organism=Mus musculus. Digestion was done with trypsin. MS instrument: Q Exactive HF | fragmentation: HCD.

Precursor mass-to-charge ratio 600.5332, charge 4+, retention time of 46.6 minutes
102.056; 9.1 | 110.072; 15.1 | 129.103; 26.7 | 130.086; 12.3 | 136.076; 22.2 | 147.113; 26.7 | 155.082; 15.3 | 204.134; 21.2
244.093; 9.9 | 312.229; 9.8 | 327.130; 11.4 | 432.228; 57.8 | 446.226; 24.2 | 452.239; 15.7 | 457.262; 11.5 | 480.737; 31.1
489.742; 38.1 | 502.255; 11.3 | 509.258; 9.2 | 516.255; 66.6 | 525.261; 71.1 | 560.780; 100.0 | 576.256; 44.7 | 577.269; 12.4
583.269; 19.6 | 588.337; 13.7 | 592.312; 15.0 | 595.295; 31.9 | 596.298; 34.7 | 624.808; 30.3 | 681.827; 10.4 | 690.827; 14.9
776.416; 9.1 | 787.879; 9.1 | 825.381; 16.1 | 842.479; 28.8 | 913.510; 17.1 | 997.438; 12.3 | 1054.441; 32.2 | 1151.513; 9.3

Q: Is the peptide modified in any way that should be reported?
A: No modifications to list.

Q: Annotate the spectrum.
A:
| m/z | ion |
|---|---|
| 102.056 | imm(E) |
| 110.072 | imm(H) |
| 129.103 | y1-H2O |
| 130.086 | y1-NH3 |
| 136.076 | imm(Y) |
| 147.113 | y1 |
| 155.082 | internal GP |
| 204.134 | y2 |
| 327.130 | internal PGGD |
| 432.228 | y4 |
| 446.226 | b9^2+ |
| 452.239 | b4 |
| 480.737 | b10-H2O^2+ |
| 489.742 | b10^2+ |
| 509.258 | b5 |
| 516.255 | b11-H2O^2+ |
| 525.261 | b11^2+ |
| 560.780 | b12^2+ |
| 576.256 | y11^2+ |
| 595.295 | y5 |
| 596.298 | b13^2+ |
| 624.808 | b14^2+ |
| 776.416 | b8 |
| 825.381 | y7 |
| 997.438 | y9 |
| 1151.513 | y11 |

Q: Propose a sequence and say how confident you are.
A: RSAHGPLGDSAAAGPGGDTEYPMGK (confident, 99%)

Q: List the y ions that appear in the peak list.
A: y1, y2, y4, y5, y7, y9 and y11.

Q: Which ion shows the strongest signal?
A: Identity of m/z 560.780: b12^2+ - the first 12 residues (RSAHGPLGDSAA), charge 2+.

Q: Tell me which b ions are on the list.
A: b4, b5, b8, b9, b10, b11, b12, b13 and b14.